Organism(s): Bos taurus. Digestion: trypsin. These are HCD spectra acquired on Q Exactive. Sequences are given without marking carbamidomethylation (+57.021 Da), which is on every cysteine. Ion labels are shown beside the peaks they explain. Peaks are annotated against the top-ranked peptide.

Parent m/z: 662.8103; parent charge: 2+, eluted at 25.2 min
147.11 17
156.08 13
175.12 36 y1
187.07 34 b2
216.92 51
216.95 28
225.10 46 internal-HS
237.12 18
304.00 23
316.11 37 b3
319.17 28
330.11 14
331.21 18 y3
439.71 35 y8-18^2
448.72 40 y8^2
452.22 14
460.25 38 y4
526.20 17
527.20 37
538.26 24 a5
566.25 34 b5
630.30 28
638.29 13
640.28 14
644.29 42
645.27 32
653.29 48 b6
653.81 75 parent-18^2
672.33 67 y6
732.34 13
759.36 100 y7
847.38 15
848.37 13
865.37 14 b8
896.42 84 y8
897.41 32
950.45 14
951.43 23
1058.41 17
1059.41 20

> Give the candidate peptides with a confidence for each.
GEELHSPDEGVR (0.99)

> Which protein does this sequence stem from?
Importin 9 (IPO9, G5E567), residues 884 to 895.

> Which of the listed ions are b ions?
b2, b3, b5, b6 and b8.

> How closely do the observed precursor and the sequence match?
By calculation the m/z is 662.8100, which means an error of +0.4 ppm.

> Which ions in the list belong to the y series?
y1, y3, y4, y6, y7 and y8.